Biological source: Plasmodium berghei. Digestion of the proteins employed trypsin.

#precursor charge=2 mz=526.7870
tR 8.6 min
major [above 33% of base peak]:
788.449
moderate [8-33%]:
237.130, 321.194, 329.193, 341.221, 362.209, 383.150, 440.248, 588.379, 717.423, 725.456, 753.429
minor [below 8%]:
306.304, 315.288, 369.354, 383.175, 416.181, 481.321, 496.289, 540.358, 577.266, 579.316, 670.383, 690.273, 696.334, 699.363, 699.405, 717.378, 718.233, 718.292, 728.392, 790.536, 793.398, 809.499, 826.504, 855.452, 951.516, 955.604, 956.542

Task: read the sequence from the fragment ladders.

The precursor's neutral mass is 1051.559 Da, given m/z 526.7870 and charge 2+.

y ladder from the C-terminus, baseline water + proton = 19.018:
y 362.209: +343.191 = unidentified residues
y 588.379: +226.170 = a gap consistent with L/I + L/I
y 717.423: +129.044 = E
y 788.449: +71.026 = A
y 951.516: +163.067 = Y
Difference between MH+ and the last y ion: 101.05 = T

Partial sequence: TYAE<226.170><343.191>.

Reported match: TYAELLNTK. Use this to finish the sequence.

226.170: LL, 226.168 by calculation
343.191: NTK, 343.186 by calculation
The peptide's calculated mass is 1051.555 Da.

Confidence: 0.99
Marked peaks: y3+ 362.209, y5+ 588.379, y6+ 717.423, y7+ 788.449, y8+ 951.516, y6-H2O+ 699.405, a2+ 237.130, int LLN 341.221